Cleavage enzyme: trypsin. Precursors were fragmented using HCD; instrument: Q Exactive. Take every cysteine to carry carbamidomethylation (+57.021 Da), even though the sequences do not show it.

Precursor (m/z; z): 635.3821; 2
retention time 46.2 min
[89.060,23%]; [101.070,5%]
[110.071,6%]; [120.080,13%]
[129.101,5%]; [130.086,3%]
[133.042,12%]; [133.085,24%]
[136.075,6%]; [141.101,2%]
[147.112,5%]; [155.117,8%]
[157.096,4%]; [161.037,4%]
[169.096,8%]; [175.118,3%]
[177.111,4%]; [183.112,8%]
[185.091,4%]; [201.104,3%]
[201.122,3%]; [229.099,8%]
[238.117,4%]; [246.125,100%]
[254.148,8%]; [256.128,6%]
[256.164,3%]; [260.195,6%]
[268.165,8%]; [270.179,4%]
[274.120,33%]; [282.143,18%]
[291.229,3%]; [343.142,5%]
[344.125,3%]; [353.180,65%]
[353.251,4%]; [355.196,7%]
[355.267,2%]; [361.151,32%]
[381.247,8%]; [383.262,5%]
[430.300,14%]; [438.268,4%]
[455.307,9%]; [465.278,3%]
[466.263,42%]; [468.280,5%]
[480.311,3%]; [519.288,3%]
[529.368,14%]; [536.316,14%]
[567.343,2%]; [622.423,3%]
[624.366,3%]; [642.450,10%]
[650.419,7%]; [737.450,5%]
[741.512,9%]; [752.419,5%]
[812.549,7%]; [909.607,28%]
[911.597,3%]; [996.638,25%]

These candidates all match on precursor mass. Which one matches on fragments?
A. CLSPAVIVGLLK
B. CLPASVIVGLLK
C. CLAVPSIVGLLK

A fits best.

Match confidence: high
Peak identities: 129.101 -> y1-H2O; 130.086 -> y1-NH3; 133.042 -> a1; 141.101 -> PA-CO internal; 147.112 -> y1; 157.096 -> VG internal; 169.096 -> PA internal; 183.112 -> LS-H2O internal; 185.091 -> SP internal; 201.122 -> LS internal; 238.117 -> SPA-H2O internal; 246.125 -> a2; 256.128 -> SPA internal; 260.195 -> y2; 268.165 -> PAV internal; 270.179 -> IVG internal; 274.120 -> b2; 343.142 -> b3-H2O; 355.196 -> SPAV internal; 355.267 -> y3-H2O; 361.151 -> b3; 381.247 -> PAVI internal; 383.262 -> AVIV internal; 430.300 -> y4; 455.307 -> y9++; 529.368 -> y5; 642.450 -> y6; 741.512 -> y7; 812.549 -> y8; 909.607 -> y9; 996.638 -> y10